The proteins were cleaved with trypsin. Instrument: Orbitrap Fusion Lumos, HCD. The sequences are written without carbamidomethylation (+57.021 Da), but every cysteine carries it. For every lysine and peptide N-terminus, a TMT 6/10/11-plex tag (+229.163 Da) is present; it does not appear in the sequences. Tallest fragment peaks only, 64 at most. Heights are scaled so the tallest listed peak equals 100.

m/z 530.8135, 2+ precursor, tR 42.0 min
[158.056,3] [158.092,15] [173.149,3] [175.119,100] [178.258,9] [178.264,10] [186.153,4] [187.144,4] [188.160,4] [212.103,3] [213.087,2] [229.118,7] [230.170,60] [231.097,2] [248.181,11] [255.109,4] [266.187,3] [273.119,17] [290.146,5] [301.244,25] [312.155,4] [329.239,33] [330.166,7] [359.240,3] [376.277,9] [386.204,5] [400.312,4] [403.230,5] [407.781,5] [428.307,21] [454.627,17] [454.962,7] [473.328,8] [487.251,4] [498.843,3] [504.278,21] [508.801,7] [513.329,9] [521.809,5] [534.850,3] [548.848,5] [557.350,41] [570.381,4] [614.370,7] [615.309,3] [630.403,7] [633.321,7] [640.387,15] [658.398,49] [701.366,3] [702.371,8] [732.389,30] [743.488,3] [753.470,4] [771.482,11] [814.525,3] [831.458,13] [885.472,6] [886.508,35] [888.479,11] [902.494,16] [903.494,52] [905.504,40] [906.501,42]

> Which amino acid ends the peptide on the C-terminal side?
R, that is, arginine.

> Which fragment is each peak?
175.119 y1 +R, 290.146 y2 +D, 403.230 y3 +L, 504.278 y4 +T, 633.321 y5 +E, 732.389 y6 +V, 329.239 b1 +V, 428.307 b2 +V, 557.350 b3 +E, 658.398 b4 +T, 771.482 b5 +L, 886.508 b6 +D, 158.092 y1-NH3, 273.119 y2-NH3, 386.204 y3-NH3, 487.251 y4-NH3, 615.309 y5-H2O, 640.387 b4-H2O, 753.470 b5-H2O, 301.244 a1, 400.312 a2, 630.403 a4, 743.488 a5, 521.809 precursor-H2O²⁺, 213.087 internal-ET-H2O, 229.118 internal-VE, 231.097 internal-ET, 312.155 internal-VET-H2O, 330.166 internal-VET, 230.170 intact tag

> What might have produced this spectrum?
VVETLDR (99%)